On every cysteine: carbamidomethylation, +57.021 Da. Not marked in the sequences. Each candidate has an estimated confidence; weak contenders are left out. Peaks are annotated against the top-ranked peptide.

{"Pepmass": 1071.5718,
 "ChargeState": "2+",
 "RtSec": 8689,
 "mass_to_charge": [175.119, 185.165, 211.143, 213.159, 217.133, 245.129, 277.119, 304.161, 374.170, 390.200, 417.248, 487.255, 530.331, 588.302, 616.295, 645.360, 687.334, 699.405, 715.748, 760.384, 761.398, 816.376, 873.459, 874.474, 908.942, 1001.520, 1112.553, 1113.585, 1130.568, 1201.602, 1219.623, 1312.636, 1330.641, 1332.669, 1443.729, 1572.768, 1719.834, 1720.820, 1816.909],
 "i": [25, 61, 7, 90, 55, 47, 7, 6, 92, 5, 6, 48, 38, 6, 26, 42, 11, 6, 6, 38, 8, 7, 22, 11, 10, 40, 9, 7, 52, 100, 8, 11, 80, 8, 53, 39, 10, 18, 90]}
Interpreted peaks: 175.119 -> y1, 185.165 -> a2, 211.143 -> int(IP), 213.159 -> b2, 217.133 -> int(PF-CO), 245.129 -> int(PF), 277.119 -> int(FE), 304.161 -> y2, 374.170 -> int(PFE), 390.200 -> int(FEL), 417.248 -> y3, 487.255 -> int(IPFE), 530.331 -> y4, 616.295 -> int(PFELE), 645.360 -> y5, 687.334 -> int(PFELEA), 699.405 -> b6, 760.384 -> y6, 873.459 -> y7, 908.942 -> y15 2+, 1001.520 -> y8, 1112.553 -> y9-H2O, 1130.568 -> y9, 1201.602 -> y10, 1312.636 -> y11-H2O, 1330.641 -> y11, 1443.729 -> y12, 1572.768 -> y13, 1719.834 -> y14, 1816.909 -> y15
Peptide matches:
1. LVIPFELEAEQIDDLLER	very strong, 99%
Mods: none | Elemental formula: C97H156N22O32 | Calculated monoisotopic mass: 2141.1256 Da | Precursor error: +1.6 ppm | Share of listed intensity explained: 93% | Protein match: RNA polymerase sigma factor SigA (sigA, O33662) | Neutral mass: 2141.129 Da | Residues whose order the peaks leave open: L1-V2

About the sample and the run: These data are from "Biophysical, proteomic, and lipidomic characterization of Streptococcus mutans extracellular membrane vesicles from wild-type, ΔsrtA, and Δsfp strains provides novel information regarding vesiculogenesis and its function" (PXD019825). The origin of the sample is Streptococcus mutans serotype C. Conditions of this sample: material: cytoplasmic membrane; medium: Terleckyj defined medium; genotype: srtA deletion. Peptides were generated by digestion with trypsin. Instrument used: Q Exactive HF.